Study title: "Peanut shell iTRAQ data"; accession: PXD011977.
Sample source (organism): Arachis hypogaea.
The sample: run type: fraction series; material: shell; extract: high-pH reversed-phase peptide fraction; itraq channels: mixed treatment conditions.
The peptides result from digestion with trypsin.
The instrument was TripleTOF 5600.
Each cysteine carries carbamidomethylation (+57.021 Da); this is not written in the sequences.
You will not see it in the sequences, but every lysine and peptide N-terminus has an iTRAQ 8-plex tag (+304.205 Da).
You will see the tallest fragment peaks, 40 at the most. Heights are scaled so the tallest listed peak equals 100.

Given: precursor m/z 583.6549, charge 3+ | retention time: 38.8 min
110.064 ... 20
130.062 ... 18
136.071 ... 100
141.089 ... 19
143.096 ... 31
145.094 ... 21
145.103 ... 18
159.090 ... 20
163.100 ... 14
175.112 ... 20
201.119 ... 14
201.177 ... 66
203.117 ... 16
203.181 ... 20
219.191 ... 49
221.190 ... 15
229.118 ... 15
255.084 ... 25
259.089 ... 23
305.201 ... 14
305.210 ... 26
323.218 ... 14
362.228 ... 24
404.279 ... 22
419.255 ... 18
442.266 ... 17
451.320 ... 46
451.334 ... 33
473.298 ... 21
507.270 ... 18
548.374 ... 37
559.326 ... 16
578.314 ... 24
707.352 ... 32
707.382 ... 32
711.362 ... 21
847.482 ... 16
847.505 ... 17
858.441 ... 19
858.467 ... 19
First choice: SADEIAAVEEAIAR, 90%
Mods: only the fixed ones
Chemical formula: C67[13C]7H125N20[15N]O27
Calculated monoisotopic mass: 1747.9259 Da
Mass error: +9.7 ppm
Explained intensity: 12%
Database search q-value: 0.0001
Stretches of unproven order: S1-D3, I5-A6, A7-E9, E10-R14
Assigned peaks:
110.064 ... 20 unassigned
130.062 ... 18 unassigned
136.071 ... 100 unassigned
141.089 ... 19 unassigned
143.096 ... 31 unassigned
145.094 ... 21 unassigned
145.103 ... 18 unassigned
159.090 ... 20 unassigned
163.100 ... 14 unassigned
175.112 ... 20 unassigned
201.119 ... 14 unassigned
201.177 ... 66 unassigned
203.117 ... 16 unassigned
203.181 ... 20 unassigned
219.191 ... 49 unassigned
221.190 ... 15 unassigned
229.118 ... 15 unassigned
255.084 ... 25 unassigned
259.089 ... 23 unassigned
305.201 ... 14 unassigned
305.210 ... 26 tag ion
323.218 ... 14 unassigned
362.228 ... 24 unassigned
404.279 ... 22 unassigned
419.255 ... 18 unassigned
442.266 ... 17 unassigned
451.320 ... 46 unassigned
451.334 ... 33 unassigned
473.298 ... 21 unassigned
507.270 ... 18 unassigned
548.374 ... 37 unassigned
559.326 ... 16 y5
578.314 ... 24 b3
707.352 ... 32 b4
707.382 ... 32 unassigned
711.362 ... 21 unassigned
847.482 ... 16 unassigned
847.505 ... 17 unassigned
858.441 ... 19 unassigned
858.467 ... 19 y8